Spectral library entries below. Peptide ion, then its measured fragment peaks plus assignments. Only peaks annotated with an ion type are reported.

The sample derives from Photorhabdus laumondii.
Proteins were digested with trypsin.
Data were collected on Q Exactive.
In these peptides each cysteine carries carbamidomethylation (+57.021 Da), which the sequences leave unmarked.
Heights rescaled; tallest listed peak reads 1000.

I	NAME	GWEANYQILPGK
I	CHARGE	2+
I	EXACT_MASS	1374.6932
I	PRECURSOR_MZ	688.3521
[101.070, 25] = imm(Q)
[102.054, 36] = imm(E)
[129.103, 70] = y1-H2O+
[130.086, 33] = y1-NH3+
[136.076, 62] = imm(Y)
[147.113, 104] = y1+
[155.082, 25] = internal PG
[159.092, 57] = imm(W)
[186.124, 41] = y2-H2O+
[204.135, 152] = y2+
[216.114, 335] = a2+
[242.150, 24] = internal QI
[244.109, 542] = b2+
[283.177, 47] = y3-H2O+
[292.129, 41] = internal YQ
[301.187, 1000] = y3+
[373.149, 83] = b3+
[405.214, 34] = internal YQI
[406.172, 49] = internal NYQ
[414.272, 207] = y4+
[477.209, 39] = internal ANYQ
[519.257, 46] = internal NYQI
[527.355, 45] = y5+
[541.203, 41] = b5-NH3+
[655.412, 29] = y6+
[818.479, 50] = y7+
[932.522, 64] = y8+
[1003.558, 110] = y9+
[1132.604, 86] = y10+
Certainty: 0.99

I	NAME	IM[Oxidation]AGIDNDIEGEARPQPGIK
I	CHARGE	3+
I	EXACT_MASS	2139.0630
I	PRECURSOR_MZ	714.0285
[147.113, 107] = y1+
[191.085, 100] = internal M[Oxidation]A-CO
[197.129, 125] = b2-CH4SO+
[219.080, 120] = internal M[Oxidation]A
[230.077, 51] = internal DN
[261.127, 381] = b2+
[268.166, 63] = b3-CH4SO+
[332.164, 138] = b3+
[345.104, 59] = internal DND
[389.185, 130] = b4+
[414.271, 261] = y4+
[526.796, 62] = y10++
[591.317, 50] = y11++
[639.388, 101] = y6+
[647.860, 137] = y12++
[692.697, 195] = p-CH4SO+++
[705.376, 75] = y13++
[762.395, 204] = y14++
[811.396, 62] = y15-NH3++
[819.909, 450] = y15++
[866.524, 93] = y8+
[876.450, 149] = y16++
[904.963, 427] = y17++
[940.481, 1000] = y18++
[1014.000, 89] = y19++
[1052.587, 211] = y10+
[1181.629, 230] = y11+
[1294.715, 76] = y12+
Certainty: 0.99

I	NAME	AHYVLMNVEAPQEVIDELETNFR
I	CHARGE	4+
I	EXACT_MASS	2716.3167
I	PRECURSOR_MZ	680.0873
[226.119, 440] = internal PQ
[229.119, 160] = internal VE
[245.077, 166] = internal DE
[355.162, 704] = internal PQE
[372.166, 221] = b3+
[436.231, 197] = y3+
[454.230, 374] = internal PQEV
[471.236, 312] = b4+
[537.281, 659] = y4+
[584.321, 527] = b5+
[648.317, 165] = y5-H2O+
[666.322, 1000] = y5+
[682.342, 166] = internal PQEVID
[715.361, 389] = b6+
[779.405, 454] = y6+
[795.395, 276] = y13++
[829.404, 760] = b7+
[908.449, 303] = y7+
[928.472, 336] = b8+
[1023.475, 742] = y8+
[1057.515, 224] = b9+
[1128.554, 392] = b10+
[1136.561, 510] = y9+
[1235.631, 176] = y10+
[1364.672, 179] = y11+
Certainty: 0.99

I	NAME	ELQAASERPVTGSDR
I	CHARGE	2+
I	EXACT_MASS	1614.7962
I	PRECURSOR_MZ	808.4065
[175.119, 696] = y1+
[215.139, 65] = a2+
[225.123, 30] = b2-H2O+
[353.182, 102] = b3-H2O+
[371.193, 77] = b3+
[424.217, 44] = b4-H2O+
[434.200, 44] = y4+
[442.233, 55] = b4+
[444.238, 182] = y8++
[518.223, 30] = y5-NH3+
[535.247, 38] = y5+
[587.792, 30] = y11++
[687.344, 33] = y13++
[731.367, 226] = y7+
[743.884, 237] = y14++
[799.401, 1000] = p-H2O++
[870.447, 56] = y8-NH3+
[885.445, 133] = b8+
[999.484, 46] = y9-NH3+
[1081.562, 36] = b10+
[1086.513, 133] = y10-NH3+
[1157.557, 119] = y11-NH3+
[1182.609, 39] = b11+
[1228.587, 123] = y12-NH3+
[1441.691, 399] = b14+
Certainty: 0.99

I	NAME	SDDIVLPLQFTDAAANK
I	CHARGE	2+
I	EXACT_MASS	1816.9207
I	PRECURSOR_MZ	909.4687
[185.165, 34] = internal IV-CO
[201.123, 52] = internal DI-CO
[203.066, 35] = b2+
[213.160, 53] = internal IV
[229.119, 47] = internal DI
[318.093, 510] = b3+
[328.187, 67] = internal DIV
[339.203, 69] = internal PLQ
[344.146, 34] = internal DDI
[403.183, 220] = a4+
[413.167, 53] = b4-H2O+
[431.177, 454] = b4+
[474.268, 72] = y5+
[502.251, 122] = a5+
[512.234, 79] = b5-H2O+
[530.246, 362] = b5+
[588.308, 82] = y11++
[589.294, 43] = y6+
[615.336, 50] = a6+
[625.322, 34] = b6-H2O+
[643.331, 71] = b6+
[644.847, 77] = y12++
[690.342, 63] = y7+
[702.345, 55] = internal PLQFTD
[837.410, 93] = y8+
[965.467, 68] = y9+
[1078.554, 42] = y10+
[1158.582, 51] = y11-NH3+
[1175.606, 1000] = y11+
[1288.691, 304] = y12+
[1387.758, 115] = y13+
Certainty: 0.99